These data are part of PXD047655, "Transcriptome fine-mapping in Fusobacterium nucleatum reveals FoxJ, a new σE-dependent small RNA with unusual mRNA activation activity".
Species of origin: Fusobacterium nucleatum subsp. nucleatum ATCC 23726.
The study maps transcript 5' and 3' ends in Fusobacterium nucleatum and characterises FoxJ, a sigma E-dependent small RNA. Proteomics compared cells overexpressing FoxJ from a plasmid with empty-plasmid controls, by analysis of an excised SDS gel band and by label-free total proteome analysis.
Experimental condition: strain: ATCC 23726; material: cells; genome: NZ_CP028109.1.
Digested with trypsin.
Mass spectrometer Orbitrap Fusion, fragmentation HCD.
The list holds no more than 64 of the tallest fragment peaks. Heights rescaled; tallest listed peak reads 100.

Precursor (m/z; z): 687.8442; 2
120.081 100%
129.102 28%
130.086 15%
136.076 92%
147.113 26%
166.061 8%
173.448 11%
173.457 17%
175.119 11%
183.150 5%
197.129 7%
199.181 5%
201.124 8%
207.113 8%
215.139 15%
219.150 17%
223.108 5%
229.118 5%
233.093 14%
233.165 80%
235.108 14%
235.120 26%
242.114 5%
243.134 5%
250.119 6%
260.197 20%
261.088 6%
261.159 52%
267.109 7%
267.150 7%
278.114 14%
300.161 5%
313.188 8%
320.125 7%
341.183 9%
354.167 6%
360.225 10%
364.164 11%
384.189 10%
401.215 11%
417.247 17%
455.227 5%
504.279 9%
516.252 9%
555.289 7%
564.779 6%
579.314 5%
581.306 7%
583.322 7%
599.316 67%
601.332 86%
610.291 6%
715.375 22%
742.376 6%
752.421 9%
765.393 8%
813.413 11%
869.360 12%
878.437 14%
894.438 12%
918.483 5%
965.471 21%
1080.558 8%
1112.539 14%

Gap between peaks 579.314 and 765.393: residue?
Here the gap is 186.079, a match for tryptophan (W) with its residue mass of 186.079.

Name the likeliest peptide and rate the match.
FVPHEWFGDLK
Probability: 99%

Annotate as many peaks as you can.
120.081 immonium F, 129.102 y1-H2O, 130.086 y1-NH3, 147.113 y1, 219.150 a2, 260.197 y2, 320.125 int. FGD, 364.164 int. PHE, 516.252 y8^2, 564.779 y9^2, 579.314 y5, 765.393 y6, 894.438 y7
Likely co-fragmented peptide: LFFSYNPSGVGGK (2+, m/z 686.85): 261.159 b2, 360.225 y4, 417.247 y5, 504.279 y6, 601.332 y7, 715.375 y8, 878.437 y9, 965.471 y10, 1112.539 b10